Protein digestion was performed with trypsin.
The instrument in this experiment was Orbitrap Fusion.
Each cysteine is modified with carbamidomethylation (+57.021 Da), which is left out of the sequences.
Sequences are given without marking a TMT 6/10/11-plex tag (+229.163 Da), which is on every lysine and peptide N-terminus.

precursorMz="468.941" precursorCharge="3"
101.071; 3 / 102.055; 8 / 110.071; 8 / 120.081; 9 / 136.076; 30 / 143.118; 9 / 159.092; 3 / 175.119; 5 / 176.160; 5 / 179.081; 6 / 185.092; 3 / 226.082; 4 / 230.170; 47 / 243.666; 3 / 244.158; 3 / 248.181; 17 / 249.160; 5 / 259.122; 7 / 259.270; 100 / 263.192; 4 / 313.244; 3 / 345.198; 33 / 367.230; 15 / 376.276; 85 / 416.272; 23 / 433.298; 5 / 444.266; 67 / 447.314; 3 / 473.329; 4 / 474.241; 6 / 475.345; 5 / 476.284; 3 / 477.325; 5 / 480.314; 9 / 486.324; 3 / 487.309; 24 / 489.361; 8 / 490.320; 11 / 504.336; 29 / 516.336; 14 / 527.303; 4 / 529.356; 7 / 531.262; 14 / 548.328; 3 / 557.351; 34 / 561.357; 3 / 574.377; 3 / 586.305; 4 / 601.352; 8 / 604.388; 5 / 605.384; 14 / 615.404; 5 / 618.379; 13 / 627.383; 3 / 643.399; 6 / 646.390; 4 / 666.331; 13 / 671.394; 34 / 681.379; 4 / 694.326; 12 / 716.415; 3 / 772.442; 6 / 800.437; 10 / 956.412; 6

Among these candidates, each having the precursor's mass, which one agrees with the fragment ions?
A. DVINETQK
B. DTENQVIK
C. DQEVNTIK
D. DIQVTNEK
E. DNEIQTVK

Option A: DVINETQK. b and y ion matches: 8 for A, 3 for B, 3 for C, 2 for D and 3 for E.

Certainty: 0.99
Peak identities: 376.276 -> y1, 504.336 -> y2, 605.384 -> y3, 345.198 -> b1, 444.266 -> b2, 557.351 -> b3, 671.394 -> b4, 800.437 -> b5, 486.324 -> y2-H2O, 487.309 -> y2-NH3, 244.158 -> y2-NH3++, 716.415 -> y4-H2O, 416.272 -> a2, 529.356 -> a3, 643.399 -> a4, 772.442 -> a5, 101.071 -> Imm-Q, 102.055 -> Imm-E, 230.170 -> tag ion